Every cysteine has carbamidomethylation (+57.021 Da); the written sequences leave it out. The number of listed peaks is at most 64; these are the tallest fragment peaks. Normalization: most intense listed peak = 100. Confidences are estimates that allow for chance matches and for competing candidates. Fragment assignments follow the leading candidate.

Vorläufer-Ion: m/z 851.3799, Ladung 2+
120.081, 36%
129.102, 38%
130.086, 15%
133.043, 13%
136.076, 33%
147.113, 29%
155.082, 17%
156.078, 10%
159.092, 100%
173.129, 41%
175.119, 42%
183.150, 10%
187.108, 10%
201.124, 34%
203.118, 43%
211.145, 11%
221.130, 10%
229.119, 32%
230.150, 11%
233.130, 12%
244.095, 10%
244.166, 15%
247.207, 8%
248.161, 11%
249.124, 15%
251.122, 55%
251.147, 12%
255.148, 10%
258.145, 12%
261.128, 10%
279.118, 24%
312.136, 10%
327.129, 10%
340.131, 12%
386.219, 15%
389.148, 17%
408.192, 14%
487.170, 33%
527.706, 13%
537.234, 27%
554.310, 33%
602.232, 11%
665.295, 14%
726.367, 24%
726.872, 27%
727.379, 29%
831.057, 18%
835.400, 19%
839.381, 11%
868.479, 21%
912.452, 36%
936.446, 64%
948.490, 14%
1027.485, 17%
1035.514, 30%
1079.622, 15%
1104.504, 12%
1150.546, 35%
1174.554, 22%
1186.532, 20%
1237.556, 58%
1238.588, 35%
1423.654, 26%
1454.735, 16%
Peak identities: {"147.113": "y1 +K", "248.161": "y2 +T", "408.192": "y3 +C", "537.234": "y4 +E", "665.295": "y5 +Q", "835.400": "y7 +GL", "936.446": "y8 +T", "1035.514": "y9 +V", "1150.546": "y10 +D", "1423.654": "y12 +WS", "279.118": "b2 +FM", "129.102": "y1-H2O", "130.086": "y1-NH3", "230.150": "y2-H2O", "251.122": "a2", "258.145": "int VTG", "389.148": "int WSD", "120.081": "F immonium", "133.043": "C(cam) immonium", "159.092": "W immonium"}
What it could be:
1. FMWSDVTGLQECTK: fairly high, 90%
Modifications: only the fixed ones; Elemental formula: C74H112N18O24S2; Calculated monoisotopic mass: 1700.7538 Da; Intensity explained: 40%; Bonds covered: 10 of 13; Protein match: Tectonin beta-propeller repeat-containing protein 1 (Tecpr1, Q80VP0); Position in protein: 850-863; Measured neutral mass: 1700.745 Da; Order taken from the database: F1-M2, W3-S4, G8-L9

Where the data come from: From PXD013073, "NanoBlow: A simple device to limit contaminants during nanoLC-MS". Sample organism: Mus musculus. Sample details: material: brain tryptic digest; dose: 100 ng peptide injected. The enzyme used for digestion was trypsin. The peptide ions were fragmented by HCD; the mass spectrometer was Q Exactive.